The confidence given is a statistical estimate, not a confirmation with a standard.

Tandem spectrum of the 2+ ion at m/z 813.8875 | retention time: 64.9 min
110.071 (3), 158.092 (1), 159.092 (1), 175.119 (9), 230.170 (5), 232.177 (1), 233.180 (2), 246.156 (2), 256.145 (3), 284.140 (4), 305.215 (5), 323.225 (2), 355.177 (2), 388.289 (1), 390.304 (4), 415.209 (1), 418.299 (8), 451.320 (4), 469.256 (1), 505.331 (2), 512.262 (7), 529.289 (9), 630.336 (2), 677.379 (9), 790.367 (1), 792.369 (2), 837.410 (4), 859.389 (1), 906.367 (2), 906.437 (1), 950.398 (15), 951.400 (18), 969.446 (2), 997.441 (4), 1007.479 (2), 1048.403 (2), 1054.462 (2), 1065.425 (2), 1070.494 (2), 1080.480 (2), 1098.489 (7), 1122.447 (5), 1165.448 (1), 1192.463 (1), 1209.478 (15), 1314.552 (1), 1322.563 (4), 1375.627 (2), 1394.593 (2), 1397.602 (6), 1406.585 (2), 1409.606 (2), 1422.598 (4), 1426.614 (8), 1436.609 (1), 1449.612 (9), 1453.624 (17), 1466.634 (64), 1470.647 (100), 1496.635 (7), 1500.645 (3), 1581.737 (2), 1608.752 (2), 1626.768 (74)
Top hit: [TMTpro]-LSGDC[Carbamidomethyl]C[Carbamidomethyl]TPWAR (confidence 99%)
Modified residues: a TMTpro tag on the N-terminus, carbamidomethylation on C5 and carbamidomethylation on C6
Formula: C62[13C]7H108N18[15N]2O21S2
Monoisotopic mass: 1625.7615 Da
Mass error: -0.6 ppm
Intensity explained: 44%
Cleavages seen: 9 of 10
Residues the ladder does not order: P8-W9
What each peak is:
- 158.092: y1-17
- 159.092: Imm-W
- 175.119: y1
- 246.156: y2
- 305.215: intact tag
- 355.177: PWA internal
- 390.304: a1
- 415.209: y3-17
- 418.299: b1
- 505.331: b2
- 512.262: y4-17
- 529.289: y4
- 630.336: y5
- 677.379: b4
- 790.367: y6
- 837.410: b5
- 950.398: y7
- 951.400: y7 13C
- 969.446: a6
- 997.441: b6
- 1048.403: y8-17
- 1065.425: y8
- 1070.494: a7
- 1080.480: b7-18
- 1098.489: b7
- 1122.447: y9
- 1192.463: y10-17
- 1209.478: y10
- 1626.768: precursor

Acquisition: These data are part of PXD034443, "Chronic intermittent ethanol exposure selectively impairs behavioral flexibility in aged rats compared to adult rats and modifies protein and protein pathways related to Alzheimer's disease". Species sampled: Rattus norvegicus. Sample details: material: hippocampus; time: young adult (8 weeks old at start); tmt mix: ethanol gavage and water gavage rats; fraction: 3. Enzyme used for proteolysis: trypsin. Spectra from Q Exactive HF.